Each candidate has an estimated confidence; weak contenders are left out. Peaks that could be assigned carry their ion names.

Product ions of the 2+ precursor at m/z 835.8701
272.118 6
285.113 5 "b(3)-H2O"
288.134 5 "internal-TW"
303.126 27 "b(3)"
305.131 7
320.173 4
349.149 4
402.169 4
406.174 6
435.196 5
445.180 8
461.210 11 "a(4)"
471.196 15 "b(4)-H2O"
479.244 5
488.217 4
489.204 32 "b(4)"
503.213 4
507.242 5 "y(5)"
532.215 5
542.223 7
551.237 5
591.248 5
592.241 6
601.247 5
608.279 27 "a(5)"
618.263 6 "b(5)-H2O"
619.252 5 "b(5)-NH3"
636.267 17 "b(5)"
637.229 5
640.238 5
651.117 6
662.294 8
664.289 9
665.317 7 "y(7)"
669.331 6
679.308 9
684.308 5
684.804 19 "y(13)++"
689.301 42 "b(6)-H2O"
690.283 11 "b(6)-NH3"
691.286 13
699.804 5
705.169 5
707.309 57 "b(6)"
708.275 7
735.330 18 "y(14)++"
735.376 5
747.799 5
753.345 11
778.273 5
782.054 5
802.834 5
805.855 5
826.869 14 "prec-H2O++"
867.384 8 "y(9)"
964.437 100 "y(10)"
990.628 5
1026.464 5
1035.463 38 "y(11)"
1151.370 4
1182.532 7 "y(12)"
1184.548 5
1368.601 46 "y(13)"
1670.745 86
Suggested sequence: SNTWFAPDSGTTSGSR
Est. probability: 0.90
Alternatives: none
Mods: none
Molecular formula: C70H103N21O27
Calculated monoisotopic mass: 1669.7332 Da
Bonds covered: 8 of 15
Observed mass: 1669.726 Da
Stretches of unproven order: S1-N2, D8-S9, G10-T11, T12-R16

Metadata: The protease here was trypsin.